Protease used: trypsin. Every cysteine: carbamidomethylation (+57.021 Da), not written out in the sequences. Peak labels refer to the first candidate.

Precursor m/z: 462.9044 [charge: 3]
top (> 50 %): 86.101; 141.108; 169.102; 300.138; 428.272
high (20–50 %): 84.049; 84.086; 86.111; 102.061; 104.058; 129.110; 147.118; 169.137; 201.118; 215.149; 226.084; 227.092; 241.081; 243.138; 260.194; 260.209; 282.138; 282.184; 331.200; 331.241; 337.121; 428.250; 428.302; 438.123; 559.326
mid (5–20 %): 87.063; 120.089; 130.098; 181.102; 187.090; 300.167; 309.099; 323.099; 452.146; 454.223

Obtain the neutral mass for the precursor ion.
Taking the proton mass 1.00728 off the m/z and then multiplying by 3 gives 1385.691 Da.

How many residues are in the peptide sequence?
The peptide is 12 residues long.

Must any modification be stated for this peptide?
No, there is none to report.

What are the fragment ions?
[(147.118, "y1 +K"), (260.194, "y2 +I"), (331.241, "y3 +A"), (428.272, "y4 +P"), (559.326, "y5 +M"), (243.138, "b2 +IE")]

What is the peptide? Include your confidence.
IEENNDLMPAIK (99%)

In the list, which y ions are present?
y1, y2, y3, y4 and y5.

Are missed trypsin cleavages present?
None were missed.

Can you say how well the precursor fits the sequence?
The computed m/z is 462.9026; the error is therefore +3.8 ppm.

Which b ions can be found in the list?
b2.